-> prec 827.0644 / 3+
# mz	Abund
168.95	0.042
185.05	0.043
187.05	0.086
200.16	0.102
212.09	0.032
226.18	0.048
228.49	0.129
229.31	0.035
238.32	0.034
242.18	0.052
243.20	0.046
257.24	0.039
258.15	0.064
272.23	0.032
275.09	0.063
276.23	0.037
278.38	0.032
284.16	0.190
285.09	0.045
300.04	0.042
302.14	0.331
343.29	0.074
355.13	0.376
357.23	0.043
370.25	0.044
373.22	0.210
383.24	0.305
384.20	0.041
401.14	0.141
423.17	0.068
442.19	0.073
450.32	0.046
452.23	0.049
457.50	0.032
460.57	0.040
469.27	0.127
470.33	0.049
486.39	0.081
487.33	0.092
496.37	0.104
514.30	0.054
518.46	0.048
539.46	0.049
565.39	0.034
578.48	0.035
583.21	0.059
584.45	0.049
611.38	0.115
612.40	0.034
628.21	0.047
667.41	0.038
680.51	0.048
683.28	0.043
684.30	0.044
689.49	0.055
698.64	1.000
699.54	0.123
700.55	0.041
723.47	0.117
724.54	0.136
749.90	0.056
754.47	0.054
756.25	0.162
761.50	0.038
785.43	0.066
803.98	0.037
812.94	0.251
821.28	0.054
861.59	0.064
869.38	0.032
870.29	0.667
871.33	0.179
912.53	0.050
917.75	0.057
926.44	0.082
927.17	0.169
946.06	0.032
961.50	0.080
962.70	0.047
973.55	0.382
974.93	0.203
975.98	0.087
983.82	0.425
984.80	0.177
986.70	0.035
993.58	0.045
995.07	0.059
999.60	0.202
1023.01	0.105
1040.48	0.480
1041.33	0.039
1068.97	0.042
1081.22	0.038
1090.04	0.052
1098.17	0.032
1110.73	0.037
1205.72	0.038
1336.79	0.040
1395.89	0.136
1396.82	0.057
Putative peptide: EGDVLNLDIDPSTHPAWTGGEQK [confident]
PTMs: none | Share of listed intensity explained: 53% | Cleavages seen: 11 of 22 | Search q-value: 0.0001 | Source protein: 50S ribosomal protein L31 (rpmE, A0A1S1P7M3) | Protein positions: 39-61 | Organism: Methylorubrum extorquens
Ion assignments:
187.05	b2+
257.24	y2-H2O+
275.09	y2+
284.16	b3-H2O+
302.14	b3+
373.22	a4+
383.24	b4-H2O+
384.20	b4-H2O+ iso1
401.14	b4+
486.39	a5+
487.33	y9++
496.37	b5-H2O+
514.30	b5+
611.38	b6-NH3+
612.40	b6-NH3+ iso1
628.21	b6+
698.64	y13++
723.47	b7-H2O+
724.54	b7-NH3+
756.25	y14++
870.29	y16++
926.44	y17++
973.55	y9+
983.82	y18++
1040.48	y19++
1110.73	y10+
1395.89	y13+
1396.82	y13+ iso1

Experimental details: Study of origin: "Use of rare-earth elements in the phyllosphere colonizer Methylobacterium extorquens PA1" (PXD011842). Sample: Methylorubrum extorquens PA1. Sample details: strain: PA1; material: bacterial cells. Proteolysis: trypsin. The fragmentation method was HCD, and the measurements were made on Orbitrap Fusion. Fragment masses are of low resolution, good to about 0.5 m/z.